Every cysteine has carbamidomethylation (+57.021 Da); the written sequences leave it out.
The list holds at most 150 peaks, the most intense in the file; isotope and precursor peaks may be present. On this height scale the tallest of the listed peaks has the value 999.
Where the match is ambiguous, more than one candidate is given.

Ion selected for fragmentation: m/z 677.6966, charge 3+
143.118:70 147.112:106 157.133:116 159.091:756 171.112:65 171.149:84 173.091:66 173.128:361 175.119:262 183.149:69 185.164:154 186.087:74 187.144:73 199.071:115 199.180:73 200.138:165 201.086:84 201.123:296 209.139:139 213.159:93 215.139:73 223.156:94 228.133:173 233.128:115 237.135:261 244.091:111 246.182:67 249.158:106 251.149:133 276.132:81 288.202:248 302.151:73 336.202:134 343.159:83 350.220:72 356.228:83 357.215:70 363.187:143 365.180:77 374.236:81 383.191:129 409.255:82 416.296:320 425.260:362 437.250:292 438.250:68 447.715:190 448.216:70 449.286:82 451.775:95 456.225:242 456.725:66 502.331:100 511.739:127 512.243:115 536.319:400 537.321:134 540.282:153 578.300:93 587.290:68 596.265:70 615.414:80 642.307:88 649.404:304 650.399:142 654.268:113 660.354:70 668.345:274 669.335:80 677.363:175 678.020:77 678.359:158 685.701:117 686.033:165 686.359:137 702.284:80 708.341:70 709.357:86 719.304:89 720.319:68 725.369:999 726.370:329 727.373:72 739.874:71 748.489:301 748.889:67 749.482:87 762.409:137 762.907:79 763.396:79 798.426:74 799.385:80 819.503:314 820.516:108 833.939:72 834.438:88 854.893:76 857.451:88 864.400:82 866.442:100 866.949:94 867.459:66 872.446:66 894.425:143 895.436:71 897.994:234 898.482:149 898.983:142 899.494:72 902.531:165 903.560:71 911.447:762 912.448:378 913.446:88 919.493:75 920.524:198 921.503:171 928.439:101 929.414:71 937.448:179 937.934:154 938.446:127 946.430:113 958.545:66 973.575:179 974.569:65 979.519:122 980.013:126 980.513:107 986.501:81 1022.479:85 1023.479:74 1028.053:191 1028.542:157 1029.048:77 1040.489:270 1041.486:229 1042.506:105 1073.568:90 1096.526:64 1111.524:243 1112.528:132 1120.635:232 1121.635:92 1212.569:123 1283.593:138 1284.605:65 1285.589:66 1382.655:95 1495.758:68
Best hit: SIVHVIVATAEWGQDHLR (prob. 0.99)
Formula: C91H143N27O26
Calculated mass: 2030.0698 Da
Mass error: -0.9 ppm
Intensity explained: 59%
Cleavages seen: 16 of 17
Protein: Glycosyltransferase (BATR1942_15665, A0ABM5M1T8)
Taxon: Bacillus atrophaeus
Peak labels:
y6: 725.369
y7: 911.447
immonium W: 159.091
b5: 536.319
y7 isotope: 912.448
y3: 425.260
a2: 173.128
y6 isotope: 726.370
b8: 819.503
b6: 649.404
b2: 201.123
b4: 437.250
y5: 668.345
y8: 1040.489
y1: 175.119
VH internal: 237.135
y2: 288.202
y9: 1111.524
y7 2+: 456.225
b11: 1120.635
y8 isotope: 1041.486
y7-NH3 2+: 447.715
b10-H2O: 973.575
b9-H2O: 902.531
IV-CO internal: 185.164
y4: 540.282
y6 2+: 363.187
y7-NH3: 894.425
VH-CO internal: 209.139
y11: 1283.593
VHV internal: 336.202
b5 isotope: 537.321
HL internal: 251.149
y9 isotope: 1112.528
y8-H2O 2+: 511.739
y10: 1212.569
y8-H2O 2+ isotope: 512.243
QD internal: 244.091
y15 2+: 866.442
y12: 1382.655
b9-H2O 2+: 451.775
HL-CO internal: 223.156
y15 2+ isotope: 866.949
IV internal: 213.159
b11 isotope: 1121.635
y11 2+: 642.307
y15-H2O 2+: 857.451
y7 2nd isotope: 913.446
y8-H2O: 1022.479
AE internal: 201.086
a4: 409.255
IVHV internal: 449.286
GQ internal: 186.087
y8-H2O isotope: 1023.479
IVH internal: 350.220
y6 2nd isotope: 727.373
y7-NH3 isotope: 895.436
y13-NH3 2+: 739.874
y6-NH3: 708.341
y7-NH3 2+ isotope: 448.216
VA-CO internal: 143.118
y13: 1495.758
b4 isotope: 438.250
AT internal: 173.091
y7 2+ isotope: 456.725
b16 2+: 872.446
y11 isotope: 1284.605
VA internal: 171.112

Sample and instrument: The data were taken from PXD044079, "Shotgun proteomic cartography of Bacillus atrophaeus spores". The origin of the sample is Bacillus atrophaeus ATCC 9372. Recorded for this sample: strain: ATCC 9372; material: spores; extract: SDS-PAGE single band, trypsin digest. Enzyme: trypsin. Instrument | Q Exactive HF.